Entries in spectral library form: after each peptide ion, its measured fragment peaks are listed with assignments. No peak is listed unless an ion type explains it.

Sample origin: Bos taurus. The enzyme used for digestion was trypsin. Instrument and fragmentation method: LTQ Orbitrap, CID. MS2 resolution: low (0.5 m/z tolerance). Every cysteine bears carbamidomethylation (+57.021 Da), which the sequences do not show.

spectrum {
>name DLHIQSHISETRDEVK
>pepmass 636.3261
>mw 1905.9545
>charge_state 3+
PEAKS
357.35|10% "y3-H2O" / 366.26|21% "b3" / 560.58|56% "y14^3" /
598.30|35% "y15^3" / 651.03|8% "y11^2" / 709.36|13% "b12^2" /
715.25|47% "y12^2" / 767.33|47% "b13^2" / 771.51|100% "y13^2" /
831.43|43% "b7 or b14^2" / 840.13|19% "y14^2" / 871.97|10% "b15-H2O^2" /
963.70|36% "y8" / 1076.82|7% "y9"
}
ID confidence: firm